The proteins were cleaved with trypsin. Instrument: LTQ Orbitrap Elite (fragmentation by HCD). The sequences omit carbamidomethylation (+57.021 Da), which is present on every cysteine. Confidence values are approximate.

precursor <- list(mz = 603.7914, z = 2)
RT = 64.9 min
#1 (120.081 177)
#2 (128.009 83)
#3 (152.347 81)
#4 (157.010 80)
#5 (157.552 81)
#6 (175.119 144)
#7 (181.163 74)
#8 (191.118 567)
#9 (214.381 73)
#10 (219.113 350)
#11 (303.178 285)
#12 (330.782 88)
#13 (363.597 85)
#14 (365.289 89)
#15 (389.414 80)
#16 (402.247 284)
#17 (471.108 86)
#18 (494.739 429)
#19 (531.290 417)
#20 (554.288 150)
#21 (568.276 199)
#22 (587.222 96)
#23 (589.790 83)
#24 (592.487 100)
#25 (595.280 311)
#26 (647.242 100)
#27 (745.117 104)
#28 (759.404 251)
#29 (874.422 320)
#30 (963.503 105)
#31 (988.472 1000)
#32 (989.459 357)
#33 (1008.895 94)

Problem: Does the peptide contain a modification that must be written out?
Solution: Yes (succinylation on K5).

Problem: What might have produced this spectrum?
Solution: AFNDK[+100.0160]EVQR
Confidence in the match: 0.99

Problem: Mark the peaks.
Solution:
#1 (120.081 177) imm. F
#2 (128.009 83) unassigned
#3 (152.347 81) unassigned
#4 (157.010 80) unassigned
#5 (157.552 81) unassigned
#6 (175.119 144) y1
#7 (181.163 74) unassigned
#8 (191.118 567) a2
#9 (214.381 73) unassigned
#10 (219.113 350) b2
#11 (303.178 285) y2
#12 (330.782 88) unassigned
#13 (363.597 85) unassigned
#14 (365.289 89) unassigned
#15 (389.414 80) unassigned
#16 (402.247 284) y3
#17 (471.108 86) unassigned
#18 (494.739 429) y7^2+
#19 (531.290 417) y4
#20 (554.288 150) unassigned
#21 (568.276 199) y8^2+
#22 (587.222 96) unassigned
#23 (589.790 83) unassigned
#24 (592.487 100) unassigned
#25 (595.280 311) prec-NH3^2+
#26 (647.242 100) unassigned
#27 (745.117 104) unassigned
#28 (759.404 251) y5
#29 (874.422 320) y6
#30 (963.503 105) unassigned
#31 (988.472 1000) y7
#32 (989.459 357) unassigned
#33 (1008.895 94) unassigned

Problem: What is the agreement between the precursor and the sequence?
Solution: Referenced to the computed m/z of 603.7911, the error is +0.5 ppm.

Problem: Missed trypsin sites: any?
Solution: No.

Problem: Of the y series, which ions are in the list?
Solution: y1, y2, y3, y4, y5, y6, y7 and y8.

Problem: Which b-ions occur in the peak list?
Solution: b2.